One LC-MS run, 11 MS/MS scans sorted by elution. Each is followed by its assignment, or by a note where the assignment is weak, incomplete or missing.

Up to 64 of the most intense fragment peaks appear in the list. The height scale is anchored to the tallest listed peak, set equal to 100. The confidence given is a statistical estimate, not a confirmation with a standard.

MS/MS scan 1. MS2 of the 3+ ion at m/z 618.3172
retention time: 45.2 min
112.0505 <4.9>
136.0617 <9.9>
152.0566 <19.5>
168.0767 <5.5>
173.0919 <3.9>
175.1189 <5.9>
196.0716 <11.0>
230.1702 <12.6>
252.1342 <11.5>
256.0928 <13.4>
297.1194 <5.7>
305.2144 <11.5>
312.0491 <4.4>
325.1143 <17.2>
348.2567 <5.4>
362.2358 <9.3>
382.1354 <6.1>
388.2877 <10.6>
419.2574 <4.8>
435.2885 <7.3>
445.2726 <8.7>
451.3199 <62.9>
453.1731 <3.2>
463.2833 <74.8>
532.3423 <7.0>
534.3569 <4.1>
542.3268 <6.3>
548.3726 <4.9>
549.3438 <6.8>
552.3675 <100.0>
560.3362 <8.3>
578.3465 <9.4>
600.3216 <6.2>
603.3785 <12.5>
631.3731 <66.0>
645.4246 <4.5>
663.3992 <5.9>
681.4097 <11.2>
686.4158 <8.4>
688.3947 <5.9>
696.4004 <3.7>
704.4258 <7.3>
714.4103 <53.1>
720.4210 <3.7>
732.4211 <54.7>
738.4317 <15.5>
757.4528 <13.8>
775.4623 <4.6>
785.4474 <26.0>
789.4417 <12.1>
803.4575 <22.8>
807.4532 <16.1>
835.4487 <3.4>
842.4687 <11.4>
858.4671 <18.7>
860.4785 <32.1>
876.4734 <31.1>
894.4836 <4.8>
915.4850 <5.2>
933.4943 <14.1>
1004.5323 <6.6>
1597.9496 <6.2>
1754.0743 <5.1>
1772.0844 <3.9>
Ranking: {"(+304.21)-GTPATAGSS(+79.97)GETK(+304.21) as its M+1 isotope": "85%", "(+304.21)-GTPATAGS(+79.97)SGETK(+304.21) as its M+1 isotope": "15%"}
Same sequence; the site is what is uncertain.
Share of listed intensity explained: 67%; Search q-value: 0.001; Protein: Replication factor C subunit 4 (Rfc4, Q99J62); Protein positions: 21-33; Protein's organism: Mus musculus; Measured neutral mass: 1851.930 Da (M+1 peak); Order not shown by the fragments: S8-S9
Annotated peaks, taking the likeliest candidate:
  173.09 internal AT
  305.21 intact tag
  362.24 b1
  435.29 a2
  445.27 b2-H2O
  451.32 y1
  463.28 b2
  532.34 a3
  534.36 y2-H2O
  542.33 b3-H2O
  552.37 y2
  560.34 b3
  603.38 a4
  631.37 b4
  663.40 y3-H2O
  681.41 y3
  704.43 a5
  714.41 b5-H2O
  720.42 y4-H2O
  732.42 b5
  738.43 y4
  775.46 a6
  785.45 b6-H2O
  803.46 b6
  807.45 y5-H3PO4
  842.47 b7-H2O
  860.48 b7
  894.48 y6-H3PO4

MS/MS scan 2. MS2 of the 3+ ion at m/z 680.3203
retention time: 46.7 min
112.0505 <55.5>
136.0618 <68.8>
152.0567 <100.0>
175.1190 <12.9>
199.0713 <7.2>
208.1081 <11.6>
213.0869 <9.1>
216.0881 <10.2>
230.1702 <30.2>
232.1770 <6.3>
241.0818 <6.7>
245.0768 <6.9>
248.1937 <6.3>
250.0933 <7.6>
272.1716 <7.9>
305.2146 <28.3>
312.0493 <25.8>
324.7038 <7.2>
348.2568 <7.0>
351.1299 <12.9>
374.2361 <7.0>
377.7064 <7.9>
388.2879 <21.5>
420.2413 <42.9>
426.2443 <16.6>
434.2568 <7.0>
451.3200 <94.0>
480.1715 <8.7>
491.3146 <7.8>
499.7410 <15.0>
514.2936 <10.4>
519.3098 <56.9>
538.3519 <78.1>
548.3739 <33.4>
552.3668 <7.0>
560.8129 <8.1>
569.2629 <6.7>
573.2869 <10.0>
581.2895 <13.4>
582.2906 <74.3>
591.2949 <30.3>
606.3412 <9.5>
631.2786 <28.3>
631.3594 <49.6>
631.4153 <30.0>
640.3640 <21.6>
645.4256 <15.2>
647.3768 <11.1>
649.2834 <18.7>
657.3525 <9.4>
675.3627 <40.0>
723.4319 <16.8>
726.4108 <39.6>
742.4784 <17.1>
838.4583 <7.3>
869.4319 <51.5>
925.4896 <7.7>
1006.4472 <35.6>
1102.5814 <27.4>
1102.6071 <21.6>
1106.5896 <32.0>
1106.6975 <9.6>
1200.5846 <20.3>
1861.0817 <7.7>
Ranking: {"(+304.21)-DVSS(+79.97)PDESN(+0.98)GQSK(+304.21)": "75%", "other": "25%"}
Measured neutral mass: 2037.939 Da
Annotated peaks:
  305.21 intact tag
  324.70 y3-H2O 2+
  420.24 b1
  451.32 y1
  491.31 a2
  519.31 b2
  538.35 y2
  606.34 b3
  675.36 b4-H3PO4
  723.43 y4
  838.46 y5
  925.49 y6

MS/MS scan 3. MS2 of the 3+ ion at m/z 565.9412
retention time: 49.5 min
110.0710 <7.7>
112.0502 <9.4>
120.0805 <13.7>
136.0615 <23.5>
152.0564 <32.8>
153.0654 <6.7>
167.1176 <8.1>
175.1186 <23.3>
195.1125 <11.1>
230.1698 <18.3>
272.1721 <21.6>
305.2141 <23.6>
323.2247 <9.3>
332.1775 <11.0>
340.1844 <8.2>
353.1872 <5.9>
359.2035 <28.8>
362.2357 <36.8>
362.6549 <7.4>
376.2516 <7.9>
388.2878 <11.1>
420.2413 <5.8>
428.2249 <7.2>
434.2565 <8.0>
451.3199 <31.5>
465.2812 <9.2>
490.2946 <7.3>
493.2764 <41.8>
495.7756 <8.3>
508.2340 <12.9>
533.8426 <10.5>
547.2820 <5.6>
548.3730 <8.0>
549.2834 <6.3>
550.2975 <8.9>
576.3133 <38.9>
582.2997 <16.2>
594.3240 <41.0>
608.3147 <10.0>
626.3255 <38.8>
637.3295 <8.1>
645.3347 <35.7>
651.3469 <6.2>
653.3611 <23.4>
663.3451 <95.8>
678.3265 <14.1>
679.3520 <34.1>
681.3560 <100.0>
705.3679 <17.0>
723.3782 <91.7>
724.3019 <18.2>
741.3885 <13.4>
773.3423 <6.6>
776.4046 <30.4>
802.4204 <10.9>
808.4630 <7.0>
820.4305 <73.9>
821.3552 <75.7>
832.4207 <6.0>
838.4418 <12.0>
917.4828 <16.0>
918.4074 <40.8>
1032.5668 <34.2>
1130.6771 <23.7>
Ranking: {"(+304.21)-GMTSPPPPTS(+79.97)PSR": "95%"}
Share of listed intensity explained: 60%; Protein: E1A-binding protein p400 (Ep400, Q8CHI8); Protein positions: 312-324; Protein's organism: Mus musculus; Measured neutral mass: 1694.802 Da; Order not shown by the fragments: P8-S10, P11-S12
Annotated peaks:
  167.12 internal PP-CO
  175.12 y1
  195.11 internal PP
  305.21 intact tag
  359.20 y3
  362.24 b1
  362.65 y6 2+
  428.22 y4-H3PO4
  465.28 a2
  493.28 b2
  508.23 y9 2+
  576.31 b3-H2O
  594.32 b3
  626.33 y6-H3PO4
  653.36 a4
  663.35 b4-H2O
  681.36 b4
  723.38 y7-H3PO4
  724.30 y6
  820.43 y8-H3PO4
  821.36 y7
  917.48 y9-H3PO4
  918.41 y8

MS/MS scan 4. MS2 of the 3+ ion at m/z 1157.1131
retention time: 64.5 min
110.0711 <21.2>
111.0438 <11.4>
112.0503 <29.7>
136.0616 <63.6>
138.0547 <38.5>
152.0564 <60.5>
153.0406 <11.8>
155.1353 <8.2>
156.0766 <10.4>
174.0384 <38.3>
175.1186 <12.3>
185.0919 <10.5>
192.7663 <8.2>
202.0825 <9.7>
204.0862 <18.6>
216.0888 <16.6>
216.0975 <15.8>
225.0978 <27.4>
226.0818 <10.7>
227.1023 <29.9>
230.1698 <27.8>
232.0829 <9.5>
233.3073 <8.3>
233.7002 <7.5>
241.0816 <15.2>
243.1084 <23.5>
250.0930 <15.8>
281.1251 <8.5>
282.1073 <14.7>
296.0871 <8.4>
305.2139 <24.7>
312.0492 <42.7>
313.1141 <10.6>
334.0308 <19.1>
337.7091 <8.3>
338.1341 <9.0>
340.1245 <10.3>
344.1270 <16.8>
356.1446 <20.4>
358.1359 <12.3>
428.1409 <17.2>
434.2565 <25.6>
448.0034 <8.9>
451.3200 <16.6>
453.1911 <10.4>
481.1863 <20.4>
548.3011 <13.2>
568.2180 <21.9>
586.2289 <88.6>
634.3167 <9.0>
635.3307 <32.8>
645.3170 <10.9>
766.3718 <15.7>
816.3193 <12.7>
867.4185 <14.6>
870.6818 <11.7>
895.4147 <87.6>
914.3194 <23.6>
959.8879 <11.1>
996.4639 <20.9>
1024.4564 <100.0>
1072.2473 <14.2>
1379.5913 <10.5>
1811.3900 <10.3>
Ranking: {"(+304.21)-ENSMEEPEEMDSQDAETTNT(+79.97)TEPMDHS as its M+1 isotope": "25%", "(+304.21)-ENSMEEPEEMDS(+79.97)QDAETTNTTEPMDHS as its M+1 isotope": "20%", "(+304.21)-ENSMEEPEEMDSQDAET(+79.97)TNTTEPMDHS as its M+1 isotope": "20%", "(+304.21)-ENSMEEPEEMDSQDAETT(+79.97)NTTEPMDHS as its M+1 isotope": "20%"}
Same sequence; the site is what is uncertain.
Protein: Deubiquitinating protein VCPIP1 (Vcpip1, Q8CDG3); Protein positions: 1194-1220; Protein's organism: Mus musculus; Measured neutral mass: 3468.317 Da (M+1 peak)
Annotated peaks, taking the likeliest candidate:
  110.07 imm(H)
  225.10 y2-H2O
  243.11 y2
  305.21 intact tag
  338.13 internal EEP-H2O
  340.12 y3-H2O
  344.13 internal PMD
  356.14 internal EEP
  358.14 y3
  434.26 b1
  481.19 internal PMDH
  548.30 b2
  568.22 y5-H2O
  586.23 y5
  635.33 b3
  766.37 b4
  816.32 y7
  867.42 a5
  895.41 b5
  996.46 a6
  1024.46 b6
  1379.59 b9

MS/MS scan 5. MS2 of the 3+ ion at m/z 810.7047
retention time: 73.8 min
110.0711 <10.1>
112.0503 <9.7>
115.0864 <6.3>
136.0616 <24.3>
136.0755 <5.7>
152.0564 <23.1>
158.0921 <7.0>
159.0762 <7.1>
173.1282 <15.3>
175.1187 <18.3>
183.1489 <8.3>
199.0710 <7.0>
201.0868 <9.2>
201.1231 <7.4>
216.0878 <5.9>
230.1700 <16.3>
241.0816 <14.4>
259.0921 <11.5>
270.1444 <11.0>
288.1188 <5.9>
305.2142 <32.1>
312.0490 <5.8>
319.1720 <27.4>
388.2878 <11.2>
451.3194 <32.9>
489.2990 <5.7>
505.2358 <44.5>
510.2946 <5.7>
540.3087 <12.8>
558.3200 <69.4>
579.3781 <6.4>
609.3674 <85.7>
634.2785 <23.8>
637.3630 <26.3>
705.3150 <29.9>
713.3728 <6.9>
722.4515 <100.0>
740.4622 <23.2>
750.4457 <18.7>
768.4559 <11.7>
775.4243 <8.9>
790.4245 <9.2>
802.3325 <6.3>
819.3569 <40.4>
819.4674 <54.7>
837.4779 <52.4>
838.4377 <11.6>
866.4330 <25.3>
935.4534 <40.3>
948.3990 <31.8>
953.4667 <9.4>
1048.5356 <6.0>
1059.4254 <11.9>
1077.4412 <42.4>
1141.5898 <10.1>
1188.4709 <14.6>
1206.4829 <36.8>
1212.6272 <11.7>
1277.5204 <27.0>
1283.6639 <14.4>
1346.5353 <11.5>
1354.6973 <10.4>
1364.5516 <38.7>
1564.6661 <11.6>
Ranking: {"(+304.21)-PSS(+79.97)PISLSAEEENAEGEGSR": "98%"}
Share of listed intensity explained: 53%; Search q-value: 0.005; Protein: SWI/SNF-related matrix-associated actin-dependent regulator of chromatin subfamily A containing DEAD/H box 1 (Smarcad1, Q04692); Protein positions: 32-51; Protein's organism: Mus musculus; Measured neutral mass: 2429.092 Da; Order not shown by the fragments: P1-S2, S3-I5, G16-E17, G18-S19
Annotated peaks:
  158.09 y1-NH3
  159.08 internal SA
  173.13 internal IS-CO
  175.12 y1
  201.09 internal AE
  201.12 internal IS
  241.08 internal EE-H2O
  259.09 internal EE
  288.12 internal SAE
  305.21 intact tag
  319.17 y3
  489.30 b2
  505.24 y5
  558.32 b3-H3PO4
  634.28 y6
  705.32 y7
  768.46 b5-H3PO4
  802.33 y8-NH3
  819.36 y8
  838.44 a5
  866.43 b5
  935.45 b6-H2O
  948.40 y9
  953.47 b6
  1048.54 b7-H2O
  1059.43 y10-H2O
  1077.44 y10
  1188.47 y11-H2O
  1206.48 y11
  1277.52 y12
  1346.54 y13-H2O
  1364.55 y13
  1564.67 y15

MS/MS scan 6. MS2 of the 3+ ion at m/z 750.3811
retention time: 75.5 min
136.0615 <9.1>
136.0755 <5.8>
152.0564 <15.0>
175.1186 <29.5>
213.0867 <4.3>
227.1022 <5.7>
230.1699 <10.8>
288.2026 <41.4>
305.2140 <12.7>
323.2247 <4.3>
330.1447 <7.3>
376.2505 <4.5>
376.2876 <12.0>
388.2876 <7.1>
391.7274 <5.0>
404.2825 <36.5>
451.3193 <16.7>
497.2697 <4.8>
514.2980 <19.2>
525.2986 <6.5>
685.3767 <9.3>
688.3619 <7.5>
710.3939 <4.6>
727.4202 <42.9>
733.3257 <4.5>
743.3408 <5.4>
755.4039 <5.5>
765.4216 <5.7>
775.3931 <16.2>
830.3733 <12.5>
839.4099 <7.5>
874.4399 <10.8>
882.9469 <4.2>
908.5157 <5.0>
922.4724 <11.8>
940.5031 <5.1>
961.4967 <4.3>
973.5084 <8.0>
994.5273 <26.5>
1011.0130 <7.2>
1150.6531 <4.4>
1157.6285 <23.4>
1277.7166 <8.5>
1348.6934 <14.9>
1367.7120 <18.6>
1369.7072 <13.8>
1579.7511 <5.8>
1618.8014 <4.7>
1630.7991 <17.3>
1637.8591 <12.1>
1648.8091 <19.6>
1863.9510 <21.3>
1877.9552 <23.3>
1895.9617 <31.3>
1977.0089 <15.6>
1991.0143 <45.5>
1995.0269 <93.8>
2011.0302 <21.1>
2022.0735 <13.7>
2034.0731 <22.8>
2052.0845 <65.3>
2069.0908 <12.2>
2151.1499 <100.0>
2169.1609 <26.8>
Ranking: {"(+304.21)-AYSRPDALVYS(+79.97)QPEIR": "90%"}
Share of listed intensity explained: 24%; Protein: Tyrosine-protein phosphatase non-receptor type 21 (Ptpn21, Q62136); Protein positions: 482-497; Protein's organism: Mus musculus; Measured neutral mass: 2248.121 Da; Order not shown by the fragments: Y2-R4, P5-D6, A7-V9, Y10-Q12, P13-E14
Annotated peaks:
  136.08 imm(Y)
  175.12 y1
  288.20 y2
  305.21 intact tag
  376.25 b1
  391.73 b4 2+
  497.27 y4-NH3
  514.30 y4
  755.40 b11-H3PO4 2+
  765.42 b4-NH3
  874.44 y7-H3PO4
  973.51 y8-H3PO4
  994.53 b6
  1157.63 y10-H3PO4
  1277.72 b9
  1369.71 y12-H3PO4
  1637.86 b12-H3PO4
  1863.95 b14-H3PO4

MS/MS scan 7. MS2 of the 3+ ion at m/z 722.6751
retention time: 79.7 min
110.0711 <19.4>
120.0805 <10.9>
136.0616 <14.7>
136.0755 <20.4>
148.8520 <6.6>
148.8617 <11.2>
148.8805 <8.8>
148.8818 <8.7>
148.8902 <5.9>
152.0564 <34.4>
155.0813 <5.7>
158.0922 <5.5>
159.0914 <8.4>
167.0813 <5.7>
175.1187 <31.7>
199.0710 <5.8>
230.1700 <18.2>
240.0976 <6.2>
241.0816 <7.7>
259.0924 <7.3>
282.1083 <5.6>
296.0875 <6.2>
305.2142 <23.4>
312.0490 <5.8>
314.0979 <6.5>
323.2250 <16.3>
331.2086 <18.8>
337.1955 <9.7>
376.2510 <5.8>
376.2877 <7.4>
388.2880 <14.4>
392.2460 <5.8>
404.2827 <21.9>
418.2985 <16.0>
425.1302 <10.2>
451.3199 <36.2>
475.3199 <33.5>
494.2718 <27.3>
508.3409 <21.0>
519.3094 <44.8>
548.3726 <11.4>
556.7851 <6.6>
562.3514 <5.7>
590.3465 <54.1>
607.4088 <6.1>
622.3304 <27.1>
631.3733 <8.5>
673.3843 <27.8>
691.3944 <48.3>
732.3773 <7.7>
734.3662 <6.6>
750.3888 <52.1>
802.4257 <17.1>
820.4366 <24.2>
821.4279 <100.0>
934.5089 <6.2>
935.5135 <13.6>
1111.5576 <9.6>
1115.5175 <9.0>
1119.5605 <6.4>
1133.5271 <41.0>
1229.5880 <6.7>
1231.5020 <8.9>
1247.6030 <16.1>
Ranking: {"(+304.21)-VDATEES(+79.97)DLAQQYGVR as its M+1 isotope": "99%"}
Share of listed intensity explained: 60%; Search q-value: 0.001; Protein: Protein disulfide-isomerase (P4hb, P09103); Protein positions: 84-99; Protein's organism: Mus musculus; Measured neutral mass: 2165.003 Da (M+1 peak); Order not shown by the fragments: E6-D8, G14-V15
Annotated peaks:
  136.08 imm(Y)
  158.09 y1-NH3
  175.12 y1
  241.08 internal EE-H2O
  259.09 internal EE
  305.21 intact tag
  331.21 y3
  376.29 a1
  404.28 b1
  494.27 y4
  519.31 b2
  562.35 a3
  590.35 b3
  622.33 y5
  673.38 b4-H2O
  691.39 b4
  750.39 y6
  802.43 b5-H2O
  820.44 b5
  821.43 y7
  934.51 y8
  935.51 y8 M+1
  1133.53 b8-H3PO4
  1231.50 b8
  1247.60 y11-H3PO4

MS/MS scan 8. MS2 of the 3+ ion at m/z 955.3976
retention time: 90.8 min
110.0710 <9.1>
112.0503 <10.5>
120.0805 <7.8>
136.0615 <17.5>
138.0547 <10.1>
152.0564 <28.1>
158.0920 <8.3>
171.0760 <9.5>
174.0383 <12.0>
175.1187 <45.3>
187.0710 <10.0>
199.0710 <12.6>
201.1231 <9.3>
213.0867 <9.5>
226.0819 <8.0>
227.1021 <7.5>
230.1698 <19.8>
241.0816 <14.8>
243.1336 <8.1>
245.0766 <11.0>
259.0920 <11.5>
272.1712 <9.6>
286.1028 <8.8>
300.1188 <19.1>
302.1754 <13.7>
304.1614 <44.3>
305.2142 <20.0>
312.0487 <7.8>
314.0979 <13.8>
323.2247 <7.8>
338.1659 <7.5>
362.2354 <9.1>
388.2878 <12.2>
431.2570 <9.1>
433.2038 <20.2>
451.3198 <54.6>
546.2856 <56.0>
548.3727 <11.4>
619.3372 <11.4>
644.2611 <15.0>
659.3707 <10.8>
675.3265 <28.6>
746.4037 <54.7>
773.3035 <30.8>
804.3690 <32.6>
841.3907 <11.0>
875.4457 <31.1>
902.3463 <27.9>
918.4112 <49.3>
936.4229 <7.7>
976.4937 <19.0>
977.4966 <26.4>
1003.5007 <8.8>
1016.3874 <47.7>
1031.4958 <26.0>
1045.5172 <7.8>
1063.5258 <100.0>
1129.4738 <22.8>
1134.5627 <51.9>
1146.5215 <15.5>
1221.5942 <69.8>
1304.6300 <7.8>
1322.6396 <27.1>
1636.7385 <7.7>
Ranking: {"(+304.21)-GS(+79.97)DEENLDS(+79.97)ETSASTESLLEER as its M+2 isotope": "95%"}
Share of listed intensity explained: 72%; Protein: Unconventional myosin-IXb (Myo9b, Q9QY06); Protein positions: 1948-1969; Protein's organism: Mus musculus; Measured neutral mass: 2863.171 Da (M+2 peak); Order not shown by the fragments: S2-D3, D8-E10
Annotated peaks:
  158.09 y1-NH3
  175.12 y1
  201.12 internal SL
  241.08 internal EE-H2O
  243.13 internal LE
  245.08 internal DE
  259.09 internal EE
  304.16 y2
  305.21 intact tag
  362.24 b1
  431.26 b2-H3PO4
  433.20 y3
  546.29 y4
  644.26 b3
  659.37 y5
  675.33 b4-H3PO4
  746.40 y6
  773.30 b4
  804.37 b5-H3PO4
  875.45 y7
  902.35 b5
  918.41 b6-H3PO4
  976.49 y8
  977.50 y8 M+1
  1016.39 b6
  1031.50 b7-H3PO4
  1045.52 y9-H2O
  1063.53 y9
  1129.47 b7
  1134.56 y10
  1146.52 b8-H3PO4
  1221.59 y11
  1304.63 y12-H2O
  1322.64 y12

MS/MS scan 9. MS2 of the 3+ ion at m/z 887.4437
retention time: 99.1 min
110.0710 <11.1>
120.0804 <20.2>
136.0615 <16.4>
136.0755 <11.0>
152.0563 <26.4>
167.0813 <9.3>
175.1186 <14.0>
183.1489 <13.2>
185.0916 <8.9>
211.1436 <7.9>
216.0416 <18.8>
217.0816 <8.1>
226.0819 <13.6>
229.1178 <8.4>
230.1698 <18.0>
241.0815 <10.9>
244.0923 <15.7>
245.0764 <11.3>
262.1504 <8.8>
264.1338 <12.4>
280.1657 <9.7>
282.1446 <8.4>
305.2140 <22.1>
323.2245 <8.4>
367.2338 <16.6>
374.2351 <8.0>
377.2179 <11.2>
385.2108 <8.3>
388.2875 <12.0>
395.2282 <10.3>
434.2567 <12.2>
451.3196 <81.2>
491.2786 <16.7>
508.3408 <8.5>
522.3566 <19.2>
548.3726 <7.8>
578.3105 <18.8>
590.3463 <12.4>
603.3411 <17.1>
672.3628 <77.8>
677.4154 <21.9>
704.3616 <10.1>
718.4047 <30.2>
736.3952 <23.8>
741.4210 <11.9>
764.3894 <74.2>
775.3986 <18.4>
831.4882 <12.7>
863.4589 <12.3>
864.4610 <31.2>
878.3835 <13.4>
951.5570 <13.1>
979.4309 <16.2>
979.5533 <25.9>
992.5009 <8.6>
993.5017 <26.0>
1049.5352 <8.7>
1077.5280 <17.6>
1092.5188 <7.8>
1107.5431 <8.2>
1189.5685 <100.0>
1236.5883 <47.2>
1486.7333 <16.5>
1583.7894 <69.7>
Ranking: {"(+304.21)-PSNS(+79.97)PPLPPSLPLTGTAEEESR": "90%"}
Share of listed intensity explained: 35%; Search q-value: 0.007; Protein: Echinoderm microtubule-associated protein-like 4 (Eml4, Q3UMY5); Protein positions: 905-926; Protein's organism: Mus musculus; Measured neutral mass: 2659.309 Da; Order not shown by the fragments: P1-N3, S4-L7, P9-L11, G15-E20
Annotated peaks:
  175.12 y1
  262.15 y2
  264.13 internal PPS-H2O
  282.14 internal PPS
  305.21 intact tag
  395.23 internal LPPS
  603.34 b3
  672.36 b4-H3PO4
  878.38 y8
  979.43 y9
  979.55 b7-H3PO4
  1049.54 a7
  1077.53 b7
  1092.52 y10
  1189.57 y11
  1486.73 y14
  1583.79 y15

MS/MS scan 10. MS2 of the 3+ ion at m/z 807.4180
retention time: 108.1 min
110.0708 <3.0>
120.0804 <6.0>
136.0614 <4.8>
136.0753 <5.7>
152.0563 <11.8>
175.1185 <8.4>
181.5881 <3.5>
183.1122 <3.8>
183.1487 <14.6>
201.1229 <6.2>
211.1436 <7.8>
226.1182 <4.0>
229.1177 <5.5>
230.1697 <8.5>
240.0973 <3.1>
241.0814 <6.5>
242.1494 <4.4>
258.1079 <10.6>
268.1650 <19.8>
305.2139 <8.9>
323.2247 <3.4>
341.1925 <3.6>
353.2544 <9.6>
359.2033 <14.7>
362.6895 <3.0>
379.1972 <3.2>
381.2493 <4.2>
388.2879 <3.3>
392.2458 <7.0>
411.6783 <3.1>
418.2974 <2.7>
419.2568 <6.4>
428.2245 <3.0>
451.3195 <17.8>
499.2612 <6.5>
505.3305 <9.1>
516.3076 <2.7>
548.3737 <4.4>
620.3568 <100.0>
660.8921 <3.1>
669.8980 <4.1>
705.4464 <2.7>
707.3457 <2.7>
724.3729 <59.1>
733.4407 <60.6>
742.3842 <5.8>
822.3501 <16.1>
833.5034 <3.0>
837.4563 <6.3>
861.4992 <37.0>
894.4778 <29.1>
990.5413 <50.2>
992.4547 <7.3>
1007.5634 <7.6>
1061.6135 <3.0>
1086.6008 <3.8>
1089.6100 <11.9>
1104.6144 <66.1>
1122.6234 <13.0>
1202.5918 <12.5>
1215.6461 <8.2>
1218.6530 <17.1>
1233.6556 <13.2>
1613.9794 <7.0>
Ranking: {"(+304.21)-SLDLQEVEPLGLPQAS(+79.97)PSR": "99%"}
Share of listed intensity explained: 81%; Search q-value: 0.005; Protein: Enhancer of mRNA-decapping protein 4 (Edc4, Q3UJB9); Protein positions: 712-730; Protein's organism: Mus musculus; Measured neutral mass: 2419.232 Da; Order not shown by the fragments: P9-L10, G11-L12, P13-S16, P17-S18
Annotated peaks:
  175.12 y1
  183.15 internal PL-CO
  201.12 internal LD-CO
  211.14 internal PL
  226.12 internal PQ
  229.12 internal LD
  240.10 internal QE-H2O
  242.15 internal LQ
  258.11 internal QE
  268.17 internal PLG
  305.21 intact tag
  341.19 y3-H2O
  359.20 y3
  362.69 y7-H3PO4 2+
  381.25 internal PLGL
  392.25 b1
  411.68 y7 2+
  428.22 y4-H3PO4
  499.26 y5-H3PO4
  505.33 b2
  620.36 b3
  705.45 a4
  707.35 y13-NH3 2+
  724.37 y7-H3PO4
  733.44 b4
  822.35 y7
  833.50 a5
  837.46 y8-H3PO4
  861.50 b5
  894.48 y9-H3PO4
  990.54 b6
  992.45 y9
  1007.56 y10-H3PO4
  1061.61 a7
  1089.61 b7
  1104.61 y11-H3PO4
  1202.59 y11
  1218.65 b8
  1233.66 y12-H3PO4

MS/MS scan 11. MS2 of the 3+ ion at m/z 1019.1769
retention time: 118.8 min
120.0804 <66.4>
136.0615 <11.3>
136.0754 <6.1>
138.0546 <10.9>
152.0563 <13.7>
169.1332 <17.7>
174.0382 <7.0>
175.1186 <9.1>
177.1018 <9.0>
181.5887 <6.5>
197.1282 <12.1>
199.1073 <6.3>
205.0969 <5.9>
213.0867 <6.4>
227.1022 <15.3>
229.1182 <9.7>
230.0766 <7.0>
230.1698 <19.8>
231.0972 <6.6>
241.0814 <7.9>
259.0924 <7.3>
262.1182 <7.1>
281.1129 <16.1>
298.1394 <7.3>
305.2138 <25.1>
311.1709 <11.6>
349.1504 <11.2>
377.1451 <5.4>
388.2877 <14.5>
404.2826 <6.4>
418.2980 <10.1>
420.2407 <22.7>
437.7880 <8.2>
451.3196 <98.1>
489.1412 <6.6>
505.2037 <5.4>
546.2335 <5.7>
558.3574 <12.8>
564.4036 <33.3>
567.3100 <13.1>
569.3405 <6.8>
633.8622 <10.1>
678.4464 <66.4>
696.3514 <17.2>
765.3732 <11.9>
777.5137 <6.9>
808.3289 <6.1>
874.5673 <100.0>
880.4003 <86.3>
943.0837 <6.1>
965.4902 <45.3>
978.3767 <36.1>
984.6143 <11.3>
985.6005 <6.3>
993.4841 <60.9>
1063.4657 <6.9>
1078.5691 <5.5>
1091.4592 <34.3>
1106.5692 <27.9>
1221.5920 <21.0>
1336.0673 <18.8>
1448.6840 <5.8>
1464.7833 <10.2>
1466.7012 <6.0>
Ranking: {"(+304.21)-DFES(+79.97)DIIDSSALN(+0.98)GGFQPVNIK(+304.21)": "90%"}
Share of listed intensity explained: 70%; Protein: Netrin receptor UNC5C (Unc5c, O08747); Protein positions: 408-429; Protein's organism: Mus musculus; Measured neutral mass: 3054.509 Da; Order not shown by the fragments: S4-D5, I7-Q17
Annotated peaks:
  120.08 imm(F)
  169.13 internal PV-CO
  177.10 internal GF-CO
  197.13 internal PV
  205.10 internal GF
  229.12 internal DI
  230.08 internal N(+0.98)GG
  262.12 internal GGF
  305.21 intact tag
  311.17 internal PVN
  377.15 internal N(+0.98)GGF
  420.24 b1
  437.79 y5 2+
  451.32 y1
  564.40 y2
  567.31 b2
  678.45 y3
  696.35 b3
  765.37 b4-H3PO4
  777.51 y4
  874.57 y5
  880.40 b5-H3PO4
  978.38 b5
  985.60 y6-NH3
  993.48 b6-H3PO4
  1063.47 a6
  1091.46 b6
  1106.57 b7-H3PO4
  1221.59 b8-H3PO4
  1466.70 b11-H3PO4

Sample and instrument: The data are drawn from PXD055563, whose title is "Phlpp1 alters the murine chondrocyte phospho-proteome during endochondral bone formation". Organism(s): Mus musculus. The sample: material: chondrocytes; extract: phosphopeptide enriched (Fe-NTA); fraction: 06. Protein digestion was performed with trypsin. Spectra from Orbitrap Fusion Lumos.